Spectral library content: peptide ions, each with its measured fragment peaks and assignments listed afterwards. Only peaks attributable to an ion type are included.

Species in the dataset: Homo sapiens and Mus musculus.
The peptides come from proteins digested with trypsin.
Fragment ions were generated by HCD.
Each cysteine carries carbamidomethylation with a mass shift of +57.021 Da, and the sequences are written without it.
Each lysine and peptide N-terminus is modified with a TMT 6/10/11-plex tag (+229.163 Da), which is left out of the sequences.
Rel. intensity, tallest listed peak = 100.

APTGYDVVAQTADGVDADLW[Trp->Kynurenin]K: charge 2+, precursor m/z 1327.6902
(171.113,3) = internal-VA
(230.170,100) = whole tag
(256.130,4) = internal-PTG
(273.212,28) = a(1)
(301.207,45) = b(1)
(336.119,3) = internal-GYD
(376.275,47) = y(1)
(419.193,3) = internal-DLW[Trp->Kynurenin]
(437.167,4) = internal-TGYD
(499.307,7) = b(3)
(534.220,26) = internal-PTGYD
(549.324,18) = y(2)-NH3
(556.329,10) = b(4)
(566.349,21) = y(2)
(633.286,5) = internal-PTGYDV
(679.433,45) = y(3)
(691.399,9) = a(5)
(719.393,7) = b(5)
(794.454,9) = y(4)
(834.418,73) = b(6)
(865.497,27) = y(5)
(905.491,6) = a(7)
(933.485,30) = b(7)
(980.521,15) = y(6)
(1004.563,4) = a(8)
(1032.553,25) = b(8)
(1103.586,15) = b(9)
(1136.609,27) = y(8)
(1231.641,10) = b(10)
(1251.640,5) = y(9)
(1322.678,12) = y(10)
(1332.680,4) = b(11)
(1423.722,9) = y(11)
(1534.755,5) = y(12)-NH3
(1551.776,5) = y(12)
(1622.813,10) = y(13)
(1721.881,3) = y(14)
ID confidence: high, 90%